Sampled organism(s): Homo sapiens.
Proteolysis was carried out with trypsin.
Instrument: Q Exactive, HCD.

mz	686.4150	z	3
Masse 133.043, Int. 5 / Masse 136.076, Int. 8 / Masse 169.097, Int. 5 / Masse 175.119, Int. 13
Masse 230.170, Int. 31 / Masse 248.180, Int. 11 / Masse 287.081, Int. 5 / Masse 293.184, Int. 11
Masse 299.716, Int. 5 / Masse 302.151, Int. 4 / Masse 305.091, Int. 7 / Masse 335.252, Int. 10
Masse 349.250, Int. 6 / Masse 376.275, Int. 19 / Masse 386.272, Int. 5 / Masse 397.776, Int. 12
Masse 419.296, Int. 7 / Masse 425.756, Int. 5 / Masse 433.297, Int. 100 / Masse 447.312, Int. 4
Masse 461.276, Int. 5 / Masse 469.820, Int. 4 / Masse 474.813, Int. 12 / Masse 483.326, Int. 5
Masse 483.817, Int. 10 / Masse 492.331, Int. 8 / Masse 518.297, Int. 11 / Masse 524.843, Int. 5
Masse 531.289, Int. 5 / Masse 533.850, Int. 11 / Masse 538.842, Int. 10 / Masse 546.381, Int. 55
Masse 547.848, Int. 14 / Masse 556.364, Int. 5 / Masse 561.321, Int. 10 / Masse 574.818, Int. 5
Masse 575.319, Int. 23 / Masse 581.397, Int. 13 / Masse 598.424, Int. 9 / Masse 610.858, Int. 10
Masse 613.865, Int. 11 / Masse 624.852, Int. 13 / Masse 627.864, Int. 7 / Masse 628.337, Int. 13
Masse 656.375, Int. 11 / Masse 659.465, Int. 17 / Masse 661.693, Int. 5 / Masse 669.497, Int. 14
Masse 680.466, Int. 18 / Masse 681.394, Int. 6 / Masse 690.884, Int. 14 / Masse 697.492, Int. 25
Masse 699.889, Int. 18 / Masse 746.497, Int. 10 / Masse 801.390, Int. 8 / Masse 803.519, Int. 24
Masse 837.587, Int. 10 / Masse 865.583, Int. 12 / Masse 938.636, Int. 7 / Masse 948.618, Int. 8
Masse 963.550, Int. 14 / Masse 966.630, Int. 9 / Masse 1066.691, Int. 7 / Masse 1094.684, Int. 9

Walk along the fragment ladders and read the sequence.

A precursor at m/z 686.4150 with charge 3+ means a neutral mass of 2056.223 Da.

Here is the y series, read from the C-terminus and starting from water plus a proton (19.018):
y1 376.275: +357.257 = K(+229.16)
y2 433.297: +57.022 = G
y3 546.381: +113.084 = L/I
y4 659.465: +113.084 = L/I
y5 746.497: +87.032 = S
y6 803.519: +57.022 = G
y7 963.550: +160.031 = C(+57.02)
The gap from the last y ion to the whole peptide (MH+) is 1093.68, which corresponds to an unresolved gap

b series, N-terminal end first, starting from the mass of a proton (1.007):
b1 386.272: +385.265 = R with the terminal +229.16
b3 598.424: +212.152 = possibly L/I + V
b4 697.492: +99.068 = V
b6 865.583: +168.091 = possibly A + P
b7 966.630: +101.047 = T
b8 1094.684: +128.054 = Q

From these steps alone: (+229.16)-R(212.152 Da)V(168.091 Da)TQC(+57.02)GSLLGK(+229.16). Mass does not tell L from I, so L stands for either.

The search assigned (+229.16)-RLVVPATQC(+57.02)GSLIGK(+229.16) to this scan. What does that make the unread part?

212.152 Da is LV, whose residues add up to 212.152.
168.091 Da is PA, whose residues add up to 168.090.
Whole peptide: calculated 2056.223 Da, measured 2056.223.

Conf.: very strong, 99%
Assignments:
imm. C(cam) 133.043
int. PA 169.097
tag ion 230.170
int. C(+57.02)GS-H2O 287.081
b3(2+) 299.716
int. C(+57.02)GS 305.091
b4(2+) 349.250
y1 376.275
b1 386.272
b5(2+) 397.776
y2 433.297
b7-H2O(2+) 474.813
b7(2+) 483.817
b8-H2O(2+) 538.842
y3 546.381
b8(2+) 547.848
b3-NH3 581.397
b3 598.424
b9(2+) 627.864
b10(2+) 656.375
y4 659.465
a4 669.497
b4-NH3 680.466
b11-H2O(2+) 690.884
b4 697.492
b11(2+) 699.889
y5 746.497
y6 803.519
a6 837.587
b6 865.583
a7 938.636
b7-H2O 948.618
y7 963.550
b7 966.630
a8 1066.691
b8 1094.684